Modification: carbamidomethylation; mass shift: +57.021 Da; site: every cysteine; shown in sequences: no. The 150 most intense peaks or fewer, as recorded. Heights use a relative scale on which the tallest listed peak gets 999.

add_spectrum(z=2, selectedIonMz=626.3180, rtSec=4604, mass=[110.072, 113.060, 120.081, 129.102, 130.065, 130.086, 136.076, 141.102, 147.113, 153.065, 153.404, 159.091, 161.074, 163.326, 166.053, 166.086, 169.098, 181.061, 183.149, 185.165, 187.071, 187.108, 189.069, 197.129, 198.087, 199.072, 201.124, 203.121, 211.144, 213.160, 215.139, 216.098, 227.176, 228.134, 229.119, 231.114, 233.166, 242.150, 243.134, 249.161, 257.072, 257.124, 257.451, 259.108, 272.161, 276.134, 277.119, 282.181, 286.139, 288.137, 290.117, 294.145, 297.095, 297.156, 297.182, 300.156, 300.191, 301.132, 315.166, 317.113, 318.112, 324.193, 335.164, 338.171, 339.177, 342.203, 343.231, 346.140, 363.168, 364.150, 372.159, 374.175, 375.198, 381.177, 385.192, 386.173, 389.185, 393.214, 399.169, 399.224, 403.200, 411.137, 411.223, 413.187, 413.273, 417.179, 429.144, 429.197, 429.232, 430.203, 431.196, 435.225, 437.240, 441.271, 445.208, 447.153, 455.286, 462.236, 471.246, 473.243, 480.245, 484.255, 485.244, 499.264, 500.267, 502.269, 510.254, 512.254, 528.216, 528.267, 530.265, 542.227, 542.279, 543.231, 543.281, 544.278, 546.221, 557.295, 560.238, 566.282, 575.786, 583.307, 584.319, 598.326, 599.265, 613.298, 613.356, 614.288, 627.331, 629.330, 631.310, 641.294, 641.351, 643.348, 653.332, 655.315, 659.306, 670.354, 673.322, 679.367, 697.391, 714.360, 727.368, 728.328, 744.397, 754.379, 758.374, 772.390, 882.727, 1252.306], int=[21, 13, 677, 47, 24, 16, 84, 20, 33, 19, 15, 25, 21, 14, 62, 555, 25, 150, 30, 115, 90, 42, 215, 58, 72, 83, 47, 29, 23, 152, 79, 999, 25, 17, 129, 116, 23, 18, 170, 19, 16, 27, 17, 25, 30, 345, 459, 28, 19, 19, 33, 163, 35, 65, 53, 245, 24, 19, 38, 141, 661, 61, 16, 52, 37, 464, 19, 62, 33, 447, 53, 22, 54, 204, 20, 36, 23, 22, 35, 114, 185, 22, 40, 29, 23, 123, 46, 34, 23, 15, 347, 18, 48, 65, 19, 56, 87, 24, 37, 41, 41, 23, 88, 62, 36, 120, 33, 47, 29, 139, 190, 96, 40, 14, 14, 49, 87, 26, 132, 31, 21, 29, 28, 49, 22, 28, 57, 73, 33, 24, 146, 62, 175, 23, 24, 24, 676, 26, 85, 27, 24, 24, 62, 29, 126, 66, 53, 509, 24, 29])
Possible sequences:
#1 MGEIVELVSQF: secure, 99%
Modifications: none
Elemental formula: C56H90N12O18S
Calculated mass: 1250.6217 Da
Backbone bonds with an ion: 9 of 10
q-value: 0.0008
Precursor neutral mass: 1250.621 Da
Cleavage: one end was not made by the enzyme
Residues the ladder does not order: M1-G2
Annotation:
120.08 → imm(F)
161.07 → a2
166.09 → y1
169.10 → int VS-H2O
185.17 → int IV-CO
187.07 → int GE
187.11 → int VS
189.07 → b2
198.09 → int SQ-H2O
201.12 → int VE-CO
213.16 → int IV
215.14 → int EI-CO
216.10 → int SQ
229.12 → int VE
243.13 → int EI
276.13 → y2-H2O
277.12 → y2-NH3
282.18 → int LVS-H2O
290.12 → a3
294.15 → y2
297.16 → int VSQ-H2O
300.16 → int GEI
300.19 → int LVS
315.17 → int VSQ
318.11 → b3
324.19 → int EIV-H2O
342.20 → int EIV
363.17 → y3-H2O
364.15 → y3-NH3
381.18 → y3
399.22 → int GEIV
403.20 → a4
413.19 → b4-H2O
429.23 → int ELVS
431.20 → b4
441.27 → int VELV
455.29 → int IVEL
462.24 → y4-H2O
471.25 → int EIVE
480.25 → y4
502.27 → a5
512.25 → b5-H2O
530.27 → b5
631.31 → a6
641.29 → b6-H2O
659.31 → b6
744.40 → a7
754.38 → b7-H2O
772.39 → b7

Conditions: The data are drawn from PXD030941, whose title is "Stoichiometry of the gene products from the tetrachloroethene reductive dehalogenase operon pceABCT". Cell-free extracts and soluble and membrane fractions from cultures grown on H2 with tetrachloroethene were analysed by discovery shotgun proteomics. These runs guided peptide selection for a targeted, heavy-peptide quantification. The digestion used trypsin. Instrument | Orbitrap Exploris 480.